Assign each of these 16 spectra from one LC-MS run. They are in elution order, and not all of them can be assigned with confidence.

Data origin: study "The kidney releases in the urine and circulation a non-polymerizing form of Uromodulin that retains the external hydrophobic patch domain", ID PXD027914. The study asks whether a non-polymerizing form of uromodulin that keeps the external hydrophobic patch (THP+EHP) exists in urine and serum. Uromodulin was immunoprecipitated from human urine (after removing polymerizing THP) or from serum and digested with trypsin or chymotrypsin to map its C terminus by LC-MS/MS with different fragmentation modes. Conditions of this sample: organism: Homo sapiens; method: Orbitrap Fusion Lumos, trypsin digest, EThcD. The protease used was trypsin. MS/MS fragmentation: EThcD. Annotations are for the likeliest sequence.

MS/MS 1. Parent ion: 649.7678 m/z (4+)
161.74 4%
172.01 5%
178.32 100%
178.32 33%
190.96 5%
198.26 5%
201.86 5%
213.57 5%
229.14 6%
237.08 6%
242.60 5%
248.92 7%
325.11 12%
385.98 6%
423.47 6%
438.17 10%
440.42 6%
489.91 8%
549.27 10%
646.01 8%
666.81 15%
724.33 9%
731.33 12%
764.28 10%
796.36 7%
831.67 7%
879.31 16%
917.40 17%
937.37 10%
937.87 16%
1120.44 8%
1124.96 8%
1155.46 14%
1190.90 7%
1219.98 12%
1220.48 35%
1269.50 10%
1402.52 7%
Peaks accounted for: 549.27 is y10²⁺; 724.33 is z6; 666.81 is z13²⁺; 731.33 is z14²⁺; 917.40 is z17²⁺; 1124.96 is z20²⁺; 831.67 is z22³⁺; 764.28 is c6; 879.31 is c7; 1402.52 is c11; 937.37 is c17²⁺; 1155.46 is c21²⁺; 1219.98 is c22²⁺; 937.87 is c17²⁺ isotope
Best match: SEDHYDDEQEHGGGGSRHPMAER (prob. 0.99)
Formula: C103H150N36O42S; Theoretical neutral mass: 2595.0429 Da; Precursor error: -0.3 ppm; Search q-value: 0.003; Residues the ladder does not order: E2-D3, H4-D6, E8-Q9, G14-R17, H18-A21

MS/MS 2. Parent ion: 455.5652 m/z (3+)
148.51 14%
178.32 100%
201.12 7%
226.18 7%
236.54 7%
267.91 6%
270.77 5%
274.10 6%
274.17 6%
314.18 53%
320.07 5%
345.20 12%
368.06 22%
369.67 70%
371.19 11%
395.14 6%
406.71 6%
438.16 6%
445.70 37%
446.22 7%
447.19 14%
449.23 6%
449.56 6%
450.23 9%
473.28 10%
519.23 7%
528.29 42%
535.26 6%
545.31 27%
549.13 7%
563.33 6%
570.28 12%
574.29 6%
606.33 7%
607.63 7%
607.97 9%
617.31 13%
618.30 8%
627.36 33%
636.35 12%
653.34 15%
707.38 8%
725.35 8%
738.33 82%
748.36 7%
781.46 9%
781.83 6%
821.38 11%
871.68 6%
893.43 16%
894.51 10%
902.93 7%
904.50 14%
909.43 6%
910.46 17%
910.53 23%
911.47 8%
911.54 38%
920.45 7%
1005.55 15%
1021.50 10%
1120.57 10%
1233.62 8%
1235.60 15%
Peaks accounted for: 738.33 is y6; 369.67 is y6²⁺; 821.38 is z7; 920.45 is z8; 1021.50 is z9; 528.29 is b5; 627.36 is b6; 314.18 is b6²⁺; 345.20 is c3; 545.31 is c5; 904.50 is c8; 1005.55 is c9; 1120.57 is c10; 1235.60 is c11; 618.30 is c11²⁺; 707.38 is b7-NH3; 449.56 is parent-H2O³⁺; 201.12 is int. TV
Best match: RNGTVVPYTDDK (prob. 0.98)
Formula: C58H93N17O21; Theoretical neutral mass: 1363.6732 Da; Precursor error: +0.4 ppm; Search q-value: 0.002; Residues the ladder does not order: R1-G3, P7-Y8

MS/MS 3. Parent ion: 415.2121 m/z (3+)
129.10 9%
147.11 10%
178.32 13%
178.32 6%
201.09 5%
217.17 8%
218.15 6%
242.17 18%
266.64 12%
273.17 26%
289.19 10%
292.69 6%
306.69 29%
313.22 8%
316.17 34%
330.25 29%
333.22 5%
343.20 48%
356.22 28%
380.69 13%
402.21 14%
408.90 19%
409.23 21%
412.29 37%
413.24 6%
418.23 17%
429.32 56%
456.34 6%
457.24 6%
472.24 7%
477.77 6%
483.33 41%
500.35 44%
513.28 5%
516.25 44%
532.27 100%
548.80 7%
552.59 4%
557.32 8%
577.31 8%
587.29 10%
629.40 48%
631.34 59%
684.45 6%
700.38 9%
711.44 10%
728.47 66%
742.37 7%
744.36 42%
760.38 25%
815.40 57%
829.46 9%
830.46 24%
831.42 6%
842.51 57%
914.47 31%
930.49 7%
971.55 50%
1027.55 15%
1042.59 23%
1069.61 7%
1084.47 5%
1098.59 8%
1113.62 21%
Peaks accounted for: no assignments
Best match: not identified
Some peaks fit a peptide that may have been co-isolated: KAIVAEVNEAAK, charge 3, m/z 414.91; its peaks: 147.11 is y1; 218.15 is y2; 289.19 is y3; 313.22 is b3; 412.29 is b4; 418.23 is y4; 483.33 is b5; 532.27 is y5; 631.34 is y6; 711.44 is b7; 760.38 is y7; 831.42 is y8; 930.49 is y9

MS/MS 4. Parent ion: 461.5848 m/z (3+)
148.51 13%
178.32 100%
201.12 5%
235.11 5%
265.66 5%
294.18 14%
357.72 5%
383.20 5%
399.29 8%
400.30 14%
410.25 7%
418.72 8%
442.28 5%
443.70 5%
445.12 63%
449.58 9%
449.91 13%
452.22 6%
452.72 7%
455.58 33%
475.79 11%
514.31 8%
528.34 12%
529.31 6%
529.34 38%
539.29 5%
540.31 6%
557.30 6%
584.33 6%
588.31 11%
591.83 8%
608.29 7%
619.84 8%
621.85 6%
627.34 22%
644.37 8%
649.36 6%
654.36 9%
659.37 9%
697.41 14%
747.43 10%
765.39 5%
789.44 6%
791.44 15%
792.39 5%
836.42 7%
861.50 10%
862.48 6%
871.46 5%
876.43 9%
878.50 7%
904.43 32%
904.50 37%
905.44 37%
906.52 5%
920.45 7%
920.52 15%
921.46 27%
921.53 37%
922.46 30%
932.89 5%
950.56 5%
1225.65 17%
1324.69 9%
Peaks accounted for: 442.28 is y4; 529.31 is y5; 591.83 is y11²⁺; 627.34 is y12²⁺; 584.33 is z6; 697.41 is z7; 950.56 is z9; 475.79 is z9²⁺; 540.31 is z10²⁺; 871.46 is c8; 1225.65 is c12; 765.39 is b7-H2O; 383.20 is b7-H2O²⁺; 836.42 is b8-H2O; 418.72 is b8-H2O²⁺; 455.58 is parent-H2O³⁺
Best match: EASERPLASPAVR (prob. 0.98)
Formula: C58H99N19O20; Theoretical neutral mass: 1381.7314 Da; Precursor error: +0.9 ppm; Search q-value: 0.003; Residues the ladder does not order: R5-P6, P10-V12

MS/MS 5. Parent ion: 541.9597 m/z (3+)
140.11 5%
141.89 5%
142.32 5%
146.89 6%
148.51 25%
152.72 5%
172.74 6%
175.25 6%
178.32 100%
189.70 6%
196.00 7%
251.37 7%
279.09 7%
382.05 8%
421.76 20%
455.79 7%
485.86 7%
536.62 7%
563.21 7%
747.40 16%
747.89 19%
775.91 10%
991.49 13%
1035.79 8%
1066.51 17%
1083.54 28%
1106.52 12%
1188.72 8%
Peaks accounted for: no assignments
Best match: no confident match

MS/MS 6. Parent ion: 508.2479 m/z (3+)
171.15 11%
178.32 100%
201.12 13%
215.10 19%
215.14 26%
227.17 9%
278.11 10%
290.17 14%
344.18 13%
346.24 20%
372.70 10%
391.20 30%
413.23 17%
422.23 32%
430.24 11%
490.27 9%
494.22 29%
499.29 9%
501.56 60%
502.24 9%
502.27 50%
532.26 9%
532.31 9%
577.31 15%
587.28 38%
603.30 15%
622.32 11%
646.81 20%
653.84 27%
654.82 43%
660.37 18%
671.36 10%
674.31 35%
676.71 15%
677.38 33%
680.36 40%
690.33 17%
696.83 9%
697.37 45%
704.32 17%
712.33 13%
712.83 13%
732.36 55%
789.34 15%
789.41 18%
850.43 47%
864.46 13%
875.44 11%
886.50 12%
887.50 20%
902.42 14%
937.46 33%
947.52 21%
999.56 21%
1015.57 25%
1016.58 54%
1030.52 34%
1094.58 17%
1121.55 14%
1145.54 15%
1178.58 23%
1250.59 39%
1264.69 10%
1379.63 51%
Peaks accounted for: no assignments
Best match: unknown

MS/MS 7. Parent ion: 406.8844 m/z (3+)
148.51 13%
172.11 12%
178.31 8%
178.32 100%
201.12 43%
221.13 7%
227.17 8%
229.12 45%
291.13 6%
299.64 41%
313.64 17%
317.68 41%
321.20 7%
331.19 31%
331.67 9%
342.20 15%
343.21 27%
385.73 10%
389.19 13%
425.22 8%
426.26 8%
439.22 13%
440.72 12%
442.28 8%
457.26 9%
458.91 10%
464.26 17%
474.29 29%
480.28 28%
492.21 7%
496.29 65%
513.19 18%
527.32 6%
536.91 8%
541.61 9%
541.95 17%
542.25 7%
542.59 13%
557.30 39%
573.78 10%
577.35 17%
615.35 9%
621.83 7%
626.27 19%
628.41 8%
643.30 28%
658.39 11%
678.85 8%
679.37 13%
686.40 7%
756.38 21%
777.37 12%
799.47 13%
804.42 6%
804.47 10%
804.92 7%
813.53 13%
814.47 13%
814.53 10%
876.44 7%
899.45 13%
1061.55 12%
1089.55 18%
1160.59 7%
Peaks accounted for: 343.21 is y3; 172.11 is y3²⁺; 442.28 is y4; 557.30 is y5; 426.26 is z4; 899.45 is z8; 331.67 is b5²⁺; 777.37 is b6; 389.19 is b6²⁺; 876.44 is b7; 321.20 is c2; 679.37 is c5; 1061.55 is c9
Best match: FRNPFDVPAR (prob. 0.65)

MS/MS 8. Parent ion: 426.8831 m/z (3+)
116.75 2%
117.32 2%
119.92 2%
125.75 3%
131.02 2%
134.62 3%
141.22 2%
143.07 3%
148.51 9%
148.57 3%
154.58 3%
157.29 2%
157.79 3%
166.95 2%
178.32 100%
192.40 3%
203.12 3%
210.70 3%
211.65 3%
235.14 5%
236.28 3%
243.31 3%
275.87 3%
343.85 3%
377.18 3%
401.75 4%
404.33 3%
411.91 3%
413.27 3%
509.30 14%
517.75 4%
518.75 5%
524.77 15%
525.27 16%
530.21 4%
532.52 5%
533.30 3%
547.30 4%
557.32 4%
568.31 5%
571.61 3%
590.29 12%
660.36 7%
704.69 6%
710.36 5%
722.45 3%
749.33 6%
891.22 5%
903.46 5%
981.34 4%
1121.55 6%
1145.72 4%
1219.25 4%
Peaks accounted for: 524.77 is y8²⁺; 590.29 is y9²⁺; 660.36 is z5; 903.46 is z7; 377.18 is c3; 749.33 is c6; 1121.55 is c9; 203.12 is a2; 525.27 is y8²⁺ isotope
Best match: VMEWGEMLKR (prob. 0.75)

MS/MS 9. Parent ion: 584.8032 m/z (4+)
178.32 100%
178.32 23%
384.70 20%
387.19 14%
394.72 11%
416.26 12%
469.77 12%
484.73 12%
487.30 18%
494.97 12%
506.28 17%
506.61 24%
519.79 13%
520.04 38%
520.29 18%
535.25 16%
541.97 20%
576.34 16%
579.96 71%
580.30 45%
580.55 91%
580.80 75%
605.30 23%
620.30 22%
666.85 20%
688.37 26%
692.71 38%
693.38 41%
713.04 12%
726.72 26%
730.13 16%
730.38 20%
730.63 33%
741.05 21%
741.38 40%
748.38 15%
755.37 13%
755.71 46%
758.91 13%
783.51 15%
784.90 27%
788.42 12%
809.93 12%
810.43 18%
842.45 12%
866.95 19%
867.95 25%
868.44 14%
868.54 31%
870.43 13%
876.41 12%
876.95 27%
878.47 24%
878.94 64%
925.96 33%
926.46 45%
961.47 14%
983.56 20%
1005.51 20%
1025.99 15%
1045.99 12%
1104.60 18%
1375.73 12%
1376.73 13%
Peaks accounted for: no assignments
Best match: unknown

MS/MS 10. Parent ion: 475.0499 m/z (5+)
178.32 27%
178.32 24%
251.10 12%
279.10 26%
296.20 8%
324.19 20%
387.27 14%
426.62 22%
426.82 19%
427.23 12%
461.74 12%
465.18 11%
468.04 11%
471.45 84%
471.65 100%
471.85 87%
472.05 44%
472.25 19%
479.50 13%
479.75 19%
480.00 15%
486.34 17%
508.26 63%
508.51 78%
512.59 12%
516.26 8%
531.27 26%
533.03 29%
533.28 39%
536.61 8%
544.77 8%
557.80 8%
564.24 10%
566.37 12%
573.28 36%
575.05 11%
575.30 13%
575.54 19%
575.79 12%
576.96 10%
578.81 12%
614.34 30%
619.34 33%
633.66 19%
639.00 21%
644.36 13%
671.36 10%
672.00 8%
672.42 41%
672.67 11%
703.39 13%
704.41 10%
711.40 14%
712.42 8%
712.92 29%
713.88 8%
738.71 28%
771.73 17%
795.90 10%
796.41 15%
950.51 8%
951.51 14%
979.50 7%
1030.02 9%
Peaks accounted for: no assignments
Best match: no confident match

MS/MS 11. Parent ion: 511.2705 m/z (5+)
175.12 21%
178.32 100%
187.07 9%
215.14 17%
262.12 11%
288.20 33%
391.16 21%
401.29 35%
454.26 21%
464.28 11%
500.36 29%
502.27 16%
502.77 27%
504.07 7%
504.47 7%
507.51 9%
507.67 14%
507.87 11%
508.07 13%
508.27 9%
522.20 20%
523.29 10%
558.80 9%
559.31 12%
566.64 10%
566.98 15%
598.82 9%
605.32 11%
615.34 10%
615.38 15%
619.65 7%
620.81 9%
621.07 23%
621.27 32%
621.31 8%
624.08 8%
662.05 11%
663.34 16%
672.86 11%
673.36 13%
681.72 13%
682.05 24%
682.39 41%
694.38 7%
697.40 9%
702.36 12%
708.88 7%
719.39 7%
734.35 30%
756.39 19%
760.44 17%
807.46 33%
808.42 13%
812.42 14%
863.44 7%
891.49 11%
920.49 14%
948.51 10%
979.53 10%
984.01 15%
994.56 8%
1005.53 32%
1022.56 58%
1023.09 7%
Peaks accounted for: 619.65 is z15³⁺; 697.40 is c7; 812.42 is c8; 598.82 is c11²⁺; 663.34 is c12²⁺; 863.44 is c16²⁺; 984.01 is c18²⁺; 756.39 is c20³⁺; 808.42 is c21³⁺; 507.67 is parent-H2O⁵⁺; 507.87 is parent-H2O⁵⁺ isotope; 508.07 is parent-H2O⁵⁺ 2nd isotope; 508.27 is parent-H2O⁵⁺ 3rd isotope
Best match: GSTHLALDDIRESIAELQHYRK (prob. 0.45)
Another precursor seems to contribute: GGFEMVLLR, charge 2, m/z 511.28; its peaks: 175.12 is y1; 262.12 is b3; 288.20 is y2; 391.16 is b4; 401.29 is y3; 500.36 is y4; 522.20 is b5; 621.27 is b6; 734.35 is b7; 760.44 is y6

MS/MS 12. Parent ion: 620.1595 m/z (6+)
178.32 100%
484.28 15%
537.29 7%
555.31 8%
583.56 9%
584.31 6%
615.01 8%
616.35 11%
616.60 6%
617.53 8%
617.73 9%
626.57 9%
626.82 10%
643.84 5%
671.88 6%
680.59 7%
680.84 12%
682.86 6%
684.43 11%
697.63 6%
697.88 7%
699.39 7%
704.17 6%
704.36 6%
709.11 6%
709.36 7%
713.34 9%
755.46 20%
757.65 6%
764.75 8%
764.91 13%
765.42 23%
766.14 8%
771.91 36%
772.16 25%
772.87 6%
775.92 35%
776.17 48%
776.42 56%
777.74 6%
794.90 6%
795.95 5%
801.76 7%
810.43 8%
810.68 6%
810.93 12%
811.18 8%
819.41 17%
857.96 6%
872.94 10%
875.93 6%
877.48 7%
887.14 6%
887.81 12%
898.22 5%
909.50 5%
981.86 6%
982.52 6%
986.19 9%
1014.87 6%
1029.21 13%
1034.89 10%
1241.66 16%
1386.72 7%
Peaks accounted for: no assignments
Best match: no reliable match

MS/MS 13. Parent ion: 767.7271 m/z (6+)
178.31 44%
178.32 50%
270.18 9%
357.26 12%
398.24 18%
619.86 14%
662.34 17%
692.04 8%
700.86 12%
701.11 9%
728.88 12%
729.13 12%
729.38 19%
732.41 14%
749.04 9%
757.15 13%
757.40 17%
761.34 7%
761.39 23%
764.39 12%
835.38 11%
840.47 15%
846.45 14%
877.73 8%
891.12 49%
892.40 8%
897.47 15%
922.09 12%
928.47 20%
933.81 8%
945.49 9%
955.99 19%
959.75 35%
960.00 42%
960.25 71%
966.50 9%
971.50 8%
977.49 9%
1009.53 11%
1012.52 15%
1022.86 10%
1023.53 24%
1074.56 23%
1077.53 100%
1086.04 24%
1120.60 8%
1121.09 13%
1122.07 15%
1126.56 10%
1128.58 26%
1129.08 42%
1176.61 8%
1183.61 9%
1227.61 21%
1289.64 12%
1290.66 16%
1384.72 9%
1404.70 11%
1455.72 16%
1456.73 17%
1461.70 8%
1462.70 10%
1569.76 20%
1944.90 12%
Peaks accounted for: no assignments
Best match: unassigned

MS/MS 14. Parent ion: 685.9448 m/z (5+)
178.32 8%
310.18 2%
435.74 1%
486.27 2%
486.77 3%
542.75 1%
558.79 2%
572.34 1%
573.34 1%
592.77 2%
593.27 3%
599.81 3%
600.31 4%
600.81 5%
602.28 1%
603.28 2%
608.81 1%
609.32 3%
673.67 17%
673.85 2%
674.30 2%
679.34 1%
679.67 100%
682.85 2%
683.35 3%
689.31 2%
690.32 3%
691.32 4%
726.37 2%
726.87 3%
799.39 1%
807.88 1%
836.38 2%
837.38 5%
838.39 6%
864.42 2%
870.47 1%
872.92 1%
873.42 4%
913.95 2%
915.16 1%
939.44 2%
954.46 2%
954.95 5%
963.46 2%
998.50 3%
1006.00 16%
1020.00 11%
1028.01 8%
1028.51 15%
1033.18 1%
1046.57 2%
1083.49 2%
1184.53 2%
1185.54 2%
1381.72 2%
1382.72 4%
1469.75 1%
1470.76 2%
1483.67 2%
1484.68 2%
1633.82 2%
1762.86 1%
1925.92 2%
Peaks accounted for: no assignments
Best match: no peptide assigned

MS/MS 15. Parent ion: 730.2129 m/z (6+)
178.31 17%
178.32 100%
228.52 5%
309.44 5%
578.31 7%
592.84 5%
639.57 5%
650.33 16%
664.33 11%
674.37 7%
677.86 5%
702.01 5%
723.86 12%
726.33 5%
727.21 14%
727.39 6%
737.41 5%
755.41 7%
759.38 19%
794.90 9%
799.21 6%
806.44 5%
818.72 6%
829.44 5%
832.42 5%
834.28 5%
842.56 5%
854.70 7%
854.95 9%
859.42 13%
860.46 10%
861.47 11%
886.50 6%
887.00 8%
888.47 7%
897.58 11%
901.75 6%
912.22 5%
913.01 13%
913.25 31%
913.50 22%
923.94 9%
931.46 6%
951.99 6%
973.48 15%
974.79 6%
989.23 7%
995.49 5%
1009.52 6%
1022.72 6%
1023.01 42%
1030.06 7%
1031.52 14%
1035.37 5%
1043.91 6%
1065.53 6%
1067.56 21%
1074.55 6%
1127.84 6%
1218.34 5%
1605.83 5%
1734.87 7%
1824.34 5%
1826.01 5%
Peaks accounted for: no assignments
Best match: unknown

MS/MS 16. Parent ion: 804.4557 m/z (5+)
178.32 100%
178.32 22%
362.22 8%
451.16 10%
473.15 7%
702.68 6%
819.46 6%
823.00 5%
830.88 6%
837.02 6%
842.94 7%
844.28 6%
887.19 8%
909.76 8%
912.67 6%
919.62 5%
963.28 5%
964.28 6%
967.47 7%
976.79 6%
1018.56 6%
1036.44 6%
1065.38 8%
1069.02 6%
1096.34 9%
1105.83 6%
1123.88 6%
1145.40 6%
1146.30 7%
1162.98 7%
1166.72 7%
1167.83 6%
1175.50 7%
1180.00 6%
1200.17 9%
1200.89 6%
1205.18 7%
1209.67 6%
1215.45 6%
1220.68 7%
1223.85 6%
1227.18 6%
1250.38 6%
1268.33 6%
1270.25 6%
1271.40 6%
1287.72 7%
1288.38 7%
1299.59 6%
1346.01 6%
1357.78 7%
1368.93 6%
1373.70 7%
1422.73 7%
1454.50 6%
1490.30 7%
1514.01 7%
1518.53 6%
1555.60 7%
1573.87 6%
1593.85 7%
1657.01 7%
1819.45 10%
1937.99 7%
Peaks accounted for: no assignments
Best match: unknown